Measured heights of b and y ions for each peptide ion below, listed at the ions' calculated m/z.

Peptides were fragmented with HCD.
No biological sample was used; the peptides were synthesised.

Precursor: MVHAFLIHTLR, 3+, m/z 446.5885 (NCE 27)
  175.1190:521 y_1
  231.1162:348 b_2
  263.6584:598 y_4++
  368.1751:290 b_3
  389.2507:893 y_3
  450.2767:268 y_7++
  485.7953:585 y_8++
  526.3096:929 y_4
  554.3247:1000 y_9++
  603.8589:366 y_10++
  639.3937:476 y_5
  699.3647:439 b_6
  752.4777:273 y_6
  899.5461:456 y_7

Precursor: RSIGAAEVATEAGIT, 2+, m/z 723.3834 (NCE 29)
  120.0655:44 y_1
  233.1496:97 y_2
  244.1404:6 b_2
  290.1711:16 y_3
  357.2245:24 b_3
  361.2082:34 y_4
  392.7192:145 b_8++
  414.2459:14 b_4
  428.2378:172 b_9++
  478.7616:204 b_10++
  485.2831:39 b_5
  490.2508:15 y_5
  543.2829:214 b_11++
  556.3202:59 b_6
  578.8015:193 b_12++
  591.2985:14 y_6
  607.3122:185 b_13++
  662.3356:10 y_7
  663.8542:17 b_14++
  685.3628:240 b_7
  784.4312:240 b_8
  855.4683:295 b_9
  956.5160:143 b_10
  1085.5586:213 b_11
  1156.5957:160 b_12
  1213.6172:1000 b_13
  1326.7012:15 b_14

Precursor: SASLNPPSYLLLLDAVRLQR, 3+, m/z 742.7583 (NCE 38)
  159.0764:184 b_2
  175.1190:322 y_1
  246.1084:262 b_3
  359.1925:45 b_4
  371.7378:76 y_6++
  598.8773:71 y_10++
  655.4194:63 y_11++
  736.9510:63 y_12++
  742.4683:226 y_6
  780.4670:99 y_13++
  828.9934:536 y_14++
  857.4952:116 y_7
  877.5198:1000 y_15++
  934.5413:264 y_16++
  1083.6633:63 y_9

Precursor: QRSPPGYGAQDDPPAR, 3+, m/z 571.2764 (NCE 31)
  175.1190:105 y_1
  220.6344:58 y_4++
  285.1670:26 b_2
  343.2088:103 y_3
  372.1990:70 b_3
  393.6983:41 b_7++
  399.6907:48 y_7++
  422.2090:119 b_8++
  440.2616:1000 y_4
  457.7276:39 b_9++
  521.7569:23 b_10++
  555.2885:72 y_5
  622.2888:31 y_12++
  623.3260:220 b_6
  670.3155:129 y_6
  786.3893:136 b_7
  798.3741:150 y_7
  843.4108:176 b_8
  869.4112:53 y_8
  914.4479:106 b_9
  926.4326:65 y_9

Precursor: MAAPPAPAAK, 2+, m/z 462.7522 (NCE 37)
  147.1128:82 y_1
  203.0849:824 b_2
  218.1499:144 y_2
  274.1220:240 b_3
  277.6685:126 y_6++
  289.1870:44 y_3
  326.1949:391 y_7++
  386.2398:1000 y_4
  457.2769:137 y_5
  539.2646:6 b_6
  554.3297:781 y_6
  651.3824:811 y_7
  722.4196:79 y_8
  793.4567:37 y_9

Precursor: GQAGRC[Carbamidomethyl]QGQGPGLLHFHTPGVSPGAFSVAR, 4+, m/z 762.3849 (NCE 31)
  175.1190:109 y_1
  186.0873:234 b_2
  246.1561:37 y_2
  257.1244:38 b_3
  290.1661:17 y_5++
  345.2245:36 y_3
  402.7218:774 y_8++
  408.1825:27 b_8++
  432.2565:198 y_4
  446.2378:166 y_9++
  470.2470:38 b_5
  472.2118:40 b_9++
  500.7225:39 b_10++
  572.8091:153 y_12++
  577.7596:13 b_12++
  579.3250:292 y_5
  623.3329:37 y_13++
  630.2776:47 b_6
  634.3016:53 b_13++
  634.9762:20 b_18+++
  650.3621:182 y_6
  667.3271:29 b_19+++
  686.3343:94 b_20+++
  690.8437:23 b_14++
  691.8624:30 y_14++
  702.0411:17 y_21+++
  707.3835:590 y_7
  719.3571:72 b_21+++
  748.3677:52 b_22+++
  758.3362:99 b_7
  759.3732:151 b_15++
  804.4363:1000 y_8
  815.3577:112 b_8
  823.4048:17 b_25+++
  832.9073:81 b_16++
  833.9261:87 y_16++
  872.4277:17 b_26+++
  890.4681:34 y_17++
  891.4683:395 y_9
  901.4368:177 b_17++
  901.4384:177 b_27+++
  930.8050:22 y_27+++
  934.4611:49 b_28+++
  947.0101:19 y_18++
  951.9606:209 b_18++
  954.4841:105 y_28+++
  975.5209:25 y_19++
  990.5367:45 y_10
  1000.4377:149 b_10
  1024.0472:67 y_20++
  1028.9978:105 b_20++
  1047.5582:81 y_11
  1052.5580:100 y_21++
  1078.5320:104 b_21++
  1122.0480:50 b_22++
  1144.6110:317 y_12
  1154.5120:20 b_12
  1245.6586:48 y_13
  1267.5961:25 b_13
  1380.6801:53 b_14
  1382.7175:54 y_14
  1517.7390:22 b_15
  1529.7859:18 y_15
  1664.8074:15 b_16

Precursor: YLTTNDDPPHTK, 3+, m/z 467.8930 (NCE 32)
  147.1128:46 y_1
  241.6397:8 y_4++
  248.1605:91 y_2
  277.1547:145 b_2
  290.1661:262 y_5++
  378.2024:47 b_3
  385.2194:124 y_3
  462.2145:9 y_8++
  482.2722:242 y_4
  512.7383:26 y_9++
  563.2622:11 y_10++
  579.3250:1000 y_5
  593.2930:8 b_5
  694.3519:43 y_6
  708.3199:12 b_6
  809.3788:37 y_7
  823.3469:9 b_7
  923.4218:105 y_8
  1024.4694:26 y_9

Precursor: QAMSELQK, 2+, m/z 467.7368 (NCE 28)
  147.1128:315 y_1
  200.1030:129 b_2
  259.1526:7 y_4++
  275.1714:142 y_2
  302.6687:23 y_5++
  331.1435:48 b_3
  368.1889:211 y_6++
  388.2554:260 y_3
  403.7075:10 y_7++
  517.2980:245 y_4
  547.2181:8 b_5
  604.3301:1000 y_5
  660.3021:6 b_6
  735.3705:588 y_6
  788.3607:25 b_7
  806.4077:135 y_7

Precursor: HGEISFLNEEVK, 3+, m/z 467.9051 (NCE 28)
  147.1128:143 y_1
  246.1812:191 y_2
  324.1302:153 b_3
  375.2238:82 y_3
  437.2143:220 b_4
  504.2664:150 y_4
  524.2463:264 b_5
  618.3093:1000 y_5
  671.3148:493 b_6
  731.3934:494 y_6
  784.3988:80 b_7
  878.4618:109 y_7

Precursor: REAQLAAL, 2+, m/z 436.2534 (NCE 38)
  132.1019:542 y_1
  203.1390:290 y_2
  243.1270:100 b_4++
  286.1510:36 b_2
  357.1881:101 b_3
  485.2467:1000 b_4
  598.3307:742 b_5
  669.3679:539 b_6
  740.4050:141 b_7

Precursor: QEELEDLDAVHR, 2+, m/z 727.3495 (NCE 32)
  175.1190:1000 y_1
  258.1085:270 b_2
  312.1779:255 y_2
  387.1510:329 b_3
  411.2463:139 y_3
  482.2834:455 y_4
  500.2351:64 b_4
  597.3104:289 y_5
  629.2777:60 b_5
  663.3203:142 y_11++
  710.3944:417 y_6
  744.3046:116 b_6
  825.4213:676 y_7
  954.4639:750 y_8
  1067.5480:331 y_9
  1196.5906:415 y_10

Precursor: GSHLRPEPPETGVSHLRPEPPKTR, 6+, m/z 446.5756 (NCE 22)
  145.0608:4 b_2
  175.1190:5 y_1
  259.8049:4 b_7+++
  276.1561:19 b_5++
  282.1197:17 b_3
  292.1559:15 b_8+++
  299.6872:106 y_5++
  324.5068:13 b_9+++
  367.5210:36 b_10+++
  389.2037:227 b_7++
  395.2037:60 b_4
  401.2035:15 b_11+++
  410.9070:43 y_10+++
  412.7349:7 y_7++
  437.7301:1000 b_8++
  439.9177:445 y_11+++
  472.9405:205 y_12+++
  486.2565:258 b_9++
  490.7854:18 y_8++
  491.9477:917 y_13+++
  501.3144:10 y_4
  525.6302:824 y_14+++
  547.3275:43 y_9++
  550.7778:386 b_10++
  568.6444:26 y_15+++
  598.3671:14 y_5
  600.9954:7 y_16+++
  601.3016:25 b_11++
  615.8569:31 y_10++
  629.8124:52 b_12++
  659.3729:74 y_11++
  708.9072:6 y_12++
  737.4178:8 y_13++
  777.4002:27 b_7
  824.4625:8 y_7
  874.4530:7 b_8

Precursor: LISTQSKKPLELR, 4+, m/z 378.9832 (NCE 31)
  175.1190:117 y_1
  227.1754:54 b_2
  288.2030:310 y_2
  314.1949:188 y_5++
  378.2423:90 y_6++
  400.5751:86 y_10+++
  417.2456:176 y_3
  429.5858:117 y_11+++
  442.2898:52 y_7++
  467.2804:17 y_12+++
  485.8058:175 y_8++
  530.3297:155 y_4
  549.8351:133 y_9++
  600.3589:225 y_10++
  627.3824:1000 y_5
  643.8750:508 y_11++
  755.4774:222 y_6
  883.5724:75 y_7
  970.6044:91 y_8